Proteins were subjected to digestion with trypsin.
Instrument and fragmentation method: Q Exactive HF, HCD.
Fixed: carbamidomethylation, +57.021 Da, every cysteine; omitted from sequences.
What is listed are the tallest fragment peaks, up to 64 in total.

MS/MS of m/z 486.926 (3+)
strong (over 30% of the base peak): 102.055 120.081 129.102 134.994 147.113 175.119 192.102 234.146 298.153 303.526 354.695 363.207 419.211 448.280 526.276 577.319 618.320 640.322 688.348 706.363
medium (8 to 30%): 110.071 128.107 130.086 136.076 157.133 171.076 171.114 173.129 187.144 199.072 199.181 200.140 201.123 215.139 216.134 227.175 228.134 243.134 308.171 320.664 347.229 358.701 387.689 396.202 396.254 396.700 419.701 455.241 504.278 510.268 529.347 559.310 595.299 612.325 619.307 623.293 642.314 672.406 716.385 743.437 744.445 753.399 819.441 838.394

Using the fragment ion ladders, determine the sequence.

Neutral precursor mass: 1457.756 Da, from m/z 486.926 at charge 3+.

y series read C-terminus first; origin at water plus a proton (19.018):
y1 147.113: +128.095 = K
y2 234.146: +87.033 = S
y3 347.229: +113.083 = L/I
y4 448.280: +101.051 = T
y5 577.319: +129.039 = E
y6 706.363: +129.044 = E
y7 819.441: +113.078 = L/I
From the final y ion to the full peptide (MH+): 639.32 = a gap (residues unknown)

b ladder (N-terminus first), start = proton (1.007):
b2 171.114: +170.107 = possibly A + V, or G + L/I (order not shown)
b3 308.171: +137.057 = H
b4 455.241: +147.070 = F
b5 526.276: +71.035 = A
b6 640.322: +114.046 = N
b7 753.399: +113.077 = L/I

That gives <170.107>HFANLEETLSK; these steps do not settle the rest. Read L as L or I.

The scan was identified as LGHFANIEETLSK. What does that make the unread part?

170.107 Da is LG, whose residues add up to 170.106.
Total: 1457.751 Da calculated, 1457.756 Da from the precursor.

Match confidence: 0.99
What each peak is: 147.113 [y1 +K]; 234.146 [y2 +S]; 347.229 [y3 +L]; 448.280 [y4 +T]; 577.319 [y5 +E]; 706.363 [y6 +E]; 819.441 [y7 +I]; 171.114 [b2 +LG]; 308.171 [b3 +H]; 455.241 [b4 +F]; 526.276 [b5 +A]; 640.322 [b6 +N]; 320.664 [b6^2]; 753.399 [b7 +I]; 129.102 [y1-18]; 130.086 [y1-17]; 216.134 [y2-18]; 559.310 [y5-18]; 688.348 [y6-18]; 623.293 [b6-17]; 612.325 [a6]; 173.129 [LS-28 internal]; 187.144 [TL-28 internal]; 200.140 [NI-28 internal]; 201.123 [LS internal]; 215.139 [TL internal]; 228.134 [NI internal]; 243.134 [IE internal]; 102.055 [imm. E]; 110.071 [imm. H]; 120.081 [imm. F]